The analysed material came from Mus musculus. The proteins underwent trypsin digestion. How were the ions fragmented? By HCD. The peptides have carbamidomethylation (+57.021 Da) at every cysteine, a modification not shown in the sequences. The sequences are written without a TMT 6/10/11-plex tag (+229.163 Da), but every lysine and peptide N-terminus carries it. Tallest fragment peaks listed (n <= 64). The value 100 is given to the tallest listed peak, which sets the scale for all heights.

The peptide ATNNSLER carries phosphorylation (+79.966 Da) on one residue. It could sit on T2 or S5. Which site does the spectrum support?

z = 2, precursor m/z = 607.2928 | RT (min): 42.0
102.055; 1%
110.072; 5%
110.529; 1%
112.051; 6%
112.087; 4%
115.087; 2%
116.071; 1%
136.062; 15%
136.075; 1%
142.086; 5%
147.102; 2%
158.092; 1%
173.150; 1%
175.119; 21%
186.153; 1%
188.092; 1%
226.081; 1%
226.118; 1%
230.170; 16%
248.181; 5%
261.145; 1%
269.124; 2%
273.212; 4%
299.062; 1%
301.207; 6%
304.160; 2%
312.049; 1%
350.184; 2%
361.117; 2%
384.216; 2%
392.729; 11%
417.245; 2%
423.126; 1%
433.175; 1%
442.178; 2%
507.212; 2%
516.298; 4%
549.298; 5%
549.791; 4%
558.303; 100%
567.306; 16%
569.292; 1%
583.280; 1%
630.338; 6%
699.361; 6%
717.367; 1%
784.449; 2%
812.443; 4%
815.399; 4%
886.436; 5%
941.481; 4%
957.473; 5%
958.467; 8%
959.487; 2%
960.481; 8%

Assigned site S5: ATNNS[Phospho]LER. Putting the modification on S5 matches b_3 at 516.298 and b_4 at 630.338; putting it on T2 does not.

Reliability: confident, 99%
Fragment ions:
ion	m/z
y_1	175.119
y_2	304.160
y_3	417.245
b_1	301.207
b_3	516.298
b_4	630.338
y_1-NH3	158.092
y_7-H3PO4	815.399
b_5-H3PO4	699.361
b_6-H3PO4	812.443
b_7-H3PO4	941.481
a_1	273.212
precursor-H3PO4 2+	558.303
immonium E	102.055
immonium R-NH3	112.087
whole tag	230.170